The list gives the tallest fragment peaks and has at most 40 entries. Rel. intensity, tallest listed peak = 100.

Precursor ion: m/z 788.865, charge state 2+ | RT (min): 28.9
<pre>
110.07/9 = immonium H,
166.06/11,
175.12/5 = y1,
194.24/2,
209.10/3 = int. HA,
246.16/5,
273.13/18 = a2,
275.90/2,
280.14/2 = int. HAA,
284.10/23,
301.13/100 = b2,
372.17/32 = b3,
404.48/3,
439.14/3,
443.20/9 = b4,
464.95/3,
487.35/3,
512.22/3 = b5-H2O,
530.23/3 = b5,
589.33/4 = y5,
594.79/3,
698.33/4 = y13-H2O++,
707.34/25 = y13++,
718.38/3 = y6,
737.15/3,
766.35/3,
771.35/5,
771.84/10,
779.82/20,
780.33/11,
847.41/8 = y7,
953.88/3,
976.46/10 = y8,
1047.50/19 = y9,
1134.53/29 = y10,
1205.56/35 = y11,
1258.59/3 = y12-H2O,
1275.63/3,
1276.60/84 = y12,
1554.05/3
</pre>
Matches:
  YHAASAEEQ(+0.98)ATIER	high
Modified residues: deamidation on Q9
Calculated monoisotopic mass: 1575.7165 Da
Matched intensity: 78%
Backbone bonds with an ion: 10 of 13
Taxon: Homo sapiens
Residues the ladder does not order: A10-E13

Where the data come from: Sampled organism(s): Homo sapiens. Enzymatic digestion was performed using trypsin. For these spectra the fragmentation method was HCD.